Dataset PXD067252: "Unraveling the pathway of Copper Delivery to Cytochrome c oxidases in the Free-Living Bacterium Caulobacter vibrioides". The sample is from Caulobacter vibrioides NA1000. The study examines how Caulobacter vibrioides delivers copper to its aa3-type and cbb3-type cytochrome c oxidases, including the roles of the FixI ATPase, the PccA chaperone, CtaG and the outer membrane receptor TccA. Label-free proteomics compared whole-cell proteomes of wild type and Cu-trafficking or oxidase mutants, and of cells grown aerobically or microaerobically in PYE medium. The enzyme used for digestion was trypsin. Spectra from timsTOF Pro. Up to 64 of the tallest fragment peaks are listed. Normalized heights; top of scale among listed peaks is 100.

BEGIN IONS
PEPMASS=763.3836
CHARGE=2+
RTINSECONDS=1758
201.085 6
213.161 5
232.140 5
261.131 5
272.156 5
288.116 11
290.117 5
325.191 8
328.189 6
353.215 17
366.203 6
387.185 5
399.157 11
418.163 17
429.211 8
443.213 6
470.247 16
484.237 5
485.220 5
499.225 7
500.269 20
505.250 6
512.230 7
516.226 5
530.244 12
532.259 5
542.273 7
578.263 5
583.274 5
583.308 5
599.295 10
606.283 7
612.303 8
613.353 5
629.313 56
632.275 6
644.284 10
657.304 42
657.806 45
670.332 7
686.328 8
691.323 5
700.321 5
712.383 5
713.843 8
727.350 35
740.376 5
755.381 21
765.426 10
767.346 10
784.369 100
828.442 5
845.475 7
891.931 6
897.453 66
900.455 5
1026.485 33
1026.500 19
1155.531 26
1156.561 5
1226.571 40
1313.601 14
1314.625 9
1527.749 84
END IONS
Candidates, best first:
  VISAEELGGAETHGR, firm
Calculated mass: 1524.7532 Da | Mass error: -0.4 ppm | Intensity explained: 58% | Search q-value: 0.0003 | Species: Caulobacter vibrioides | Peptide ends: one end was not made by the enzyme
Matched peaks: 201.09 is int. AE; 213.16 is b(2)+; 232.14 is y(2)+; 353.22 is b(4)-H2O+; 443.21 is int. AEEL; 470.25 is y(4)+; 500.27 is b(5)+; 578.26 is y(11)++; 599.30 is y(5)+; 629.31 is b(6)+; 657.30 is y(13)++; 657.81 is y(13)++ iso1; 670.33 is y(6)+; 713.84 is y(14)++; 727.35 is y(7)+; 767.35 is y(8)-NH3+; 784.37 is y(8)+; 897.45 is y(9)+; 1026.50 is y(10)+; 1155.53 is y(11)+; 1226.57 is y(12)+; 1313.60 is y(13)+